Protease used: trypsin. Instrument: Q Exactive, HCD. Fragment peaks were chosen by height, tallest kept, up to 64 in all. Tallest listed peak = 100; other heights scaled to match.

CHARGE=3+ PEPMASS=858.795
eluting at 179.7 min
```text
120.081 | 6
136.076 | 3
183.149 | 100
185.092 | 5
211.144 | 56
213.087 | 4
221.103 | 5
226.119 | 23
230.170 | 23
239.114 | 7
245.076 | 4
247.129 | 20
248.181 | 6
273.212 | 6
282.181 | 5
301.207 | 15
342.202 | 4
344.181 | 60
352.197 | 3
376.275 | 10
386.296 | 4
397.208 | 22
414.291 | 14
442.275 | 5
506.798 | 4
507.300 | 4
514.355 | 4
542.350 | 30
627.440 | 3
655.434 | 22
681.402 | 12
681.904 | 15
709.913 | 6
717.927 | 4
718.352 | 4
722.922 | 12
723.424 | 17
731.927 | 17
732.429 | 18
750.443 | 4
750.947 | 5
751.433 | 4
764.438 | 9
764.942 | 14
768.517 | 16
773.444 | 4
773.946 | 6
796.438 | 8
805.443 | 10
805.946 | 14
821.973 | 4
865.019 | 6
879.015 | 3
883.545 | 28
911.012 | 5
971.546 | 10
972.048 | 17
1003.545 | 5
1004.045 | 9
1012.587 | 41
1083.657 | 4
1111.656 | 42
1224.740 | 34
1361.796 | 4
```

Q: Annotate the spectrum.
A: y2+ 247.129; y3+ 344.181; b1+ 301.207; b2+ 414.291; b3+ 542.350; b4+ 655.434; b5+ 768.517; b6+ 883.545; b7+ 1012.587; b8+ 1111.656; b9+ 1224.740; b10+ 1361.796; b10++ 681.402; b11++ 731.927; b12++ 805.443; b16++ 1003.545; b11-H2O++ 722.922; b12-H2O++ 796.438; a1+ 273.212; a2+ 386.296; a3+ 514.355; a4+ 627.440; a8+ 1083.657; PI-CO internal 183.149; DP-CO internal 185.092; PI internal 211.144; DP internal 213.087; HT-H2O internal 221.103; PQ internal 226.119; HT internal 239.114; DE internal 245.076; PIA internal 282.181; LLD internal 342.202; LHT internal 352.197; PIAD internal 397.208; cleaved tag 230.170; b10++ isotope 681.904; b11-H2O++ isotope 723.424; b11++ isotope 732.429; b12++ isotope 805.946; b16++ isotope 1004.045

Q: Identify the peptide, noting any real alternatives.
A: [+229.1629]-ALQLLDEVLHTM[+15.9949]PIADPQPLD
Probability: 99%

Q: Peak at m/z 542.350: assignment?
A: The ion at m/z 542.350 is b3+, corresponding to the first 3 residues (ALQ), charge 1+.

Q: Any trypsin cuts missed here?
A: No.